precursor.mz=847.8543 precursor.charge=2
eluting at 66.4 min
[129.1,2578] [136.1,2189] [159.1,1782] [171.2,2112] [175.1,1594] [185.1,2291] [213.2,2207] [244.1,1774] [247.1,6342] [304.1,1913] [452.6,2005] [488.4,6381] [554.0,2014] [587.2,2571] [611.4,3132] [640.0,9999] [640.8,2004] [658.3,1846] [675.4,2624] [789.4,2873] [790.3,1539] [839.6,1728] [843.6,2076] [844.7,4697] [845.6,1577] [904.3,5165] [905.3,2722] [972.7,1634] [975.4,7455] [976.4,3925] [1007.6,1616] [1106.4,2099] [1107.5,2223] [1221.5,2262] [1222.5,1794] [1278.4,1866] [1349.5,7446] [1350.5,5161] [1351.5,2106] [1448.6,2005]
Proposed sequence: RDAEDAMDAMDGAVLD
Estimated confidence: high
PTMs: none
Formula: C66H107N19O29S2
Mass error: +1.0 ppm
Cleavages seen: 10 of 15
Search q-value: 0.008
Source protein: Serine/arginine-rich splicing factor 2 (Srsf2, Q62093)
Residues: 66-81
Protein's organism: Mus musculus
Peak annotations: b12^2+ 640.0; b9 975.4; b13 1349.5; b9^2+ 488.4; y2 247.1; b8 904.3; b13 13C 1350.5; b9 13C 976.4; b11^2+ 611.4; b7 789.4; b8 13C 905.3; b13^2+ 675.4; a1 129.1; b5 587.2; b11 1221.5; b10 1106.4; b10^2+ 554.0; b8^2+ 452.6; b14 1448.6; b12 1278.4; b6 658.3; b11 13C 1222.5; a2 244.1; b7 13C 790.3

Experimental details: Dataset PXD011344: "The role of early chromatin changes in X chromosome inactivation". Organism: Mus musculus. Experimental condition: strain: TX1072 female embryonic stem cell line or derived clone; material: embryonic stem cell nuclear extract; extract: anti-FLAG immunoprecipitation, on-bead digest. Digestion protease: trypsin. Measured on Orbitrap Fusion (HCD). Fragments were measured at unit resolution, so match them within 0.5 m/z.